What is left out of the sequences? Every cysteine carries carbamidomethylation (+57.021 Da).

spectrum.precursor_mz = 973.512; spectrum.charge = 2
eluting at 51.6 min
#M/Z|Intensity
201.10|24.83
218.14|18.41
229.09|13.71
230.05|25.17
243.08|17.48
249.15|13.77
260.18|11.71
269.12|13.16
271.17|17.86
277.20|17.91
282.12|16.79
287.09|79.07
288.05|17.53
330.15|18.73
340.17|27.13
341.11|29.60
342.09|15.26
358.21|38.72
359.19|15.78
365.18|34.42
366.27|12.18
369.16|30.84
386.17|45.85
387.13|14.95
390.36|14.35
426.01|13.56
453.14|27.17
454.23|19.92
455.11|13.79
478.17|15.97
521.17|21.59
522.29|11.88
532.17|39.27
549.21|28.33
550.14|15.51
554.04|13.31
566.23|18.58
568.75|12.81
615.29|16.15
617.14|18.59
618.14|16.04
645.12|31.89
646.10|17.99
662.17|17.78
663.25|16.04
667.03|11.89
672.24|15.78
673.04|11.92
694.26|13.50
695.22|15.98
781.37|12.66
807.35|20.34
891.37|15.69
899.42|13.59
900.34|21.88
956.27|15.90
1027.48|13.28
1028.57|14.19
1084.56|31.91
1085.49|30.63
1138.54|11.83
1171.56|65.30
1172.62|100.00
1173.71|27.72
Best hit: DNGVYLISGGAGGLGHIFAK [99%]
Molecular formula: C88H136N24O26; Theoretical neutral mass: 1945.0058 Da; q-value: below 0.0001; From protein: Polyketide synthase PksN (pksN, O31782); Residues whose order the peaks leave open: D1-N2, G10-A11, G12-L14, A19-K20
Peak assignments: 201.10 y2-NH3; 218.14 y2; 230.05 b2; 269.12 b3-H2O; 287.09 b3; 358.21 a4; 365.18 y3; 366.27 y3 isotope; 369.16 b4-NH3; 386.17 b4; 387.13 b4 isotope; 478.17 y4; 521.17 a5; 532.17 b5-NH3; 549.21 b5; 615.29 y5; 662.17 b6; 672.24 y6; 899.42 y9; 1027.48 y11; 1084.56 y12; 1171.56 y13

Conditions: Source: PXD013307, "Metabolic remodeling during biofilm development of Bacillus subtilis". The sample comes from Bacillus subtilis subsp. subtilis NCIB 3610 = ATCC 6051 = DSM 10. Sample conditions: strain: NCIB 3610; material: pellicle biofilm cells; time: 32 h. Proteins were subjected to digestion with trypsin. Acquired with HCD fragmentation. Fragment masses are of low resolution, good to about 0.5 m/z.